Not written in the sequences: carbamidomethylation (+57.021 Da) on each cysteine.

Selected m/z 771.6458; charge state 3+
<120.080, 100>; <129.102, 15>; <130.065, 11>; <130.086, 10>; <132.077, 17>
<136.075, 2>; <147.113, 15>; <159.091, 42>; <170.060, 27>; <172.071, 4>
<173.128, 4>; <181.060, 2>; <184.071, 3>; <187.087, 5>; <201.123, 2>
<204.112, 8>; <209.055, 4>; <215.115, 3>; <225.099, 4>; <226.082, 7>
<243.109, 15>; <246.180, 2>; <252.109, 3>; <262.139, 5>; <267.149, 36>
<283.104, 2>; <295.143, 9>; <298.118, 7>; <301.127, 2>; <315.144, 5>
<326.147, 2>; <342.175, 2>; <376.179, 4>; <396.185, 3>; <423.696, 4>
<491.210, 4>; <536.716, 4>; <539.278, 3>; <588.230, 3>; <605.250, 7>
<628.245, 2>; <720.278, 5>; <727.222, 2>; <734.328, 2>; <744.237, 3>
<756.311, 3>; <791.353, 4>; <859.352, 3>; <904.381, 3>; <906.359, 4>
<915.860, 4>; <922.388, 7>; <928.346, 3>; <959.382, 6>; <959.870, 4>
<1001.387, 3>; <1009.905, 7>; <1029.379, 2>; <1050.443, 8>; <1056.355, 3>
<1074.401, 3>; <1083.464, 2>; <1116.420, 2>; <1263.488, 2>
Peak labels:
120.080,immonium F
129.102,y1-H2O
130.086,y1-NH3
147.113,y1
159.091,immonium W
172.071,NG internal
225.099,SH internal
252.109,HN internal
262.139,y2
267.149,a2
295.143,b2
326.147,TSH internal
376.179,y3
396.185,b3
491.210,y4
588.230,y5-NH3
605.250,y5
734.328,b6
791.353,b7
904.381,b8-H2O
915.860,y15²⁺
922.388,b8
928.346,y7
959.382,y16²⁺
1001.387,y17-NH3²⁺
1009.905,y17²⁺
1029.379,y8
1050.443,b9
1116.420,y9
1263.488,y10
Plausible peptides: {"FFTSHNGMQFSTWDNDNDK plus a sodium ion in place of a proton (+21.982 Da), site not determined": "90%"}
Protein: Fibrinogen gamma chain (FGG, P02679) | Location: 329-347 | Organism: Homo sapiens | Precursor neutral mass: 2311.916 Da

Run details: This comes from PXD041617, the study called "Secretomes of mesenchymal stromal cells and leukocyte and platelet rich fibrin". Sampled organism(s): Homo sapiens. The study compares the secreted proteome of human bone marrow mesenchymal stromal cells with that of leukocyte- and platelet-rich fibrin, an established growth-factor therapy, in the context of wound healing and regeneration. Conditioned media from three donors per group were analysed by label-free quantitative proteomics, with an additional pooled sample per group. Sample details: material: L-PRF conditioned medium; extract: conditioned medium, 3 kDa ultrafiltration. Protein digestion was performed with trypsin. The instrument in this experiment was LTQ Orbitrap Elite; ions were fragmented by HCD.